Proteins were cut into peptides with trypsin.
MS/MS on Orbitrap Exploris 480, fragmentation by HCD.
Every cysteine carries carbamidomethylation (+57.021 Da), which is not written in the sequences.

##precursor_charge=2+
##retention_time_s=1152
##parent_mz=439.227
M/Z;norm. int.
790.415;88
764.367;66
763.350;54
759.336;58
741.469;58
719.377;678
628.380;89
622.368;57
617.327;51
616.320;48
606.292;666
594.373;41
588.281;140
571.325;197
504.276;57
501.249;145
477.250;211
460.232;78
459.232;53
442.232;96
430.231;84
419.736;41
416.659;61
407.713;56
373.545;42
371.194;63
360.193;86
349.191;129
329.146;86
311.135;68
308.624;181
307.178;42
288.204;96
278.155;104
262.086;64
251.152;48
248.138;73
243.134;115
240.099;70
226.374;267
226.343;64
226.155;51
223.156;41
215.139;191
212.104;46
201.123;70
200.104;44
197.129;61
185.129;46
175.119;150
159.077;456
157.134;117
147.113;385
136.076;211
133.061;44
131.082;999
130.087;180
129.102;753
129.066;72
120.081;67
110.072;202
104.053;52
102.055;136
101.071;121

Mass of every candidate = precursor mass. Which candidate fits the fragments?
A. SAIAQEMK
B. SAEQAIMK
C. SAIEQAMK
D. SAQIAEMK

Chosen: C (SAIEQAMK). How many b and y ions match? 7 for A, 6 for B, 9 for C and 6 for D.

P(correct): 0.99
Matched peaks: 147.113 is y1 +K | 278.155 is y2 +M | 349.191 is y3 +A | 477.250 is y4 +Q | 606.292 is y5 +E | 719.377 is y6 +I | 360.193 is y6^2 | 790.415 is y7 +A | 159.077 is b2 +SA | 129.102 is y1-H2O | 130.087 is y1-NH3 | 588.281 is y5-H2O | 131.082 is a2 | 157.134 is int AI-CO | 185.129 is int AI | 200.104 is int QA | 215.139 is int IE-CO | 243.134 is int IE | 311.135 is int EQA-H2O | 329.146 is int EQA | 371.194 is int IEQ | 442.232 is int AIEQ | 101.071 is immonium Q | 102.055 is immonium E | 104.053 is immonium M